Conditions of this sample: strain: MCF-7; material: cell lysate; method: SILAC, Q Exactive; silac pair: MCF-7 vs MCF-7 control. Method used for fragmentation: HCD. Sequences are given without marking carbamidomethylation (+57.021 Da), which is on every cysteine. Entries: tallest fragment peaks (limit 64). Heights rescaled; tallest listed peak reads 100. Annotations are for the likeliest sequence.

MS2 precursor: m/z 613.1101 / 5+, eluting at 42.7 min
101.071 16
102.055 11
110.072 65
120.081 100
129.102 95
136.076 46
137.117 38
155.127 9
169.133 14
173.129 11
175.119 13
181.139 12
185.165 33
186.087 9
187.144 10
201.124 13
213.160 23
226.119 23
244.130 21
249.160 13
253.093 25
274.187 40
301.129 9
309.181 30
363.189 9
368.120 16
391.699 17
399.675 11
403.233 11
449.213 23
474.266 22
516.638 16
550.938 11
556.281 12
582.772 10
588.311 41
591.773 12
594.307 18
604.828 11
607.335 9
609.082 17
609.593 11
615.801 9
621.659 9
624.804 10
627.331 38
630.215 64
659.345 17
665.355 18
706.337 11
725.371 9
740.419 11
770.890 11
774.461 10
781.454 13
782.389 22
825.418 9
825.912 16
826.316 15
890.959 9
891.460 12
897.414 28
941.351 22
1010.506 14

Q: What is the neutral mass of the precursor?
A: In daltons, 3060.514, from (m/z − 1.00728) × 5.

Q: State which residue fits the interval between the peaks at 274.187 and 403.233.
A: The gap amounts to 129.046; the matching residue is glutamate (E) at residue mass 129.043.

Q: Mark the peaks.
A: y1 175.119, y2 274.187, y3 403.233, y4 474.266, y5 588.311, y6 725.371, y6^2+ 363.189, y7 782.389, y7^2+ 391.699, y8 897.414, y8^2+ 449.213, y9 1010.506, y10^2+ 556.281, y11^2+ 624.804, y12^2+ 706.337, y15^2+ 890.959, y15^3+ 594.307, y16^3+ 627.331, b5 630.215, b8 941.351, b10^2+ 591.773, b21^3+ 825.418, y11-H2O^2+ 615.801, b10-H2O^2+ 582.772, internal IV-CO 185.165, internal NA 186.087, internal IV 213.160, internal DK 244.130, internal DH 253.093, internal YH 301.129, internal DDH 368.120, immonium Q 101.071, immonium E 102.055, immonium H 110.072, immonium F 120.081, immonium Y 136.076, y15^2+ iso1 891.460

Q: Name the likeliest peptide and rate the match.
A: FDDHDPVDKIVLQKYHTIN(+0.98)GHNAEVR
Match confidence: 99%
Alternative assignments: none

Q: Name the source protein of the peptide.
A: Heterogeneous nuclear ribonucleoproteins A2/B1 (HNRNPA2B1, P22626), residues 160 to 185.

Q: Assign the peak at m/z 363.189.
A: That peak, m/z 363.189, is y6^2+: the last 6 residues (HNAEVR), charge 2+.

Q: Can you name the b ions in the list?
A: b5, b8, b10 and b21.